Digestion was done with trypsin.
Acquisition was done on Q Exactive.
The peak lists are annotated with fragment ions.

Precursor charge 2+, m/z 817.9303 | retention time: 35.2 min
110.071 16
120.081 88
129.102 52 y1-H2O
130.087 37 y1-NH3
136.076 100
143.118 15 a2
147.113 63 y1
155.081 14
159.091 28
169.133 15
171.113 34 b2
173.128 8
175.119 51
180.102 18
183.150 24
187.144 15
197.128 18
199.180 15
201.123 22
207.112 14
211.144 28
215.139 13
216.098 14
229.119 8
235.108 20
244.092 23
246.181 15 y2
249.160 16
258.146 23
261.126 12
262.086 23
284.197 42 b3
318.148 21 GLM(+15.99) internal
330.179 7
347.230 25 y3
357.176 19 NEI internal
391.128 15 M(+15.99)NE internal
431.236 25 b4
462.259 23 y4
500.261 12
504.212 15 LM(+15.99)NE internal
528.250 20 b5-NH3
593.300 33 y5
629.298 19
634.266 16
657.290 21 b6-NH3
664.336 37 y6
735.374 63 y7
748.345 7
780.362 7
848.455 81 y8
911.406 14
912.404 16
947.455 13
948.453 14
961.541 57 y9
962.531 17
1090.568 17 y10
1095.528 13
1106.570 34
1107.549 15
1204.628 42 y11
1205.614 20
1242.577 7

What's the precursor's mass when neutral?
Result 1633.846 Da; calc: (m/z − 1.00728) × 2.

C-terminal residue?
Lysine [K].

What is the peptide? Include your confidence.
IGLM(+15.99)NEILAAMDTVK (very high)

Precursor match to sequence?
Theoretical m/z = 817.9282, thus error = +2.5 ppm.

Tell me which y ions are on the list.
y1, y2, y3, y4, y5, y6, y7, y8, y9, y10 and y11.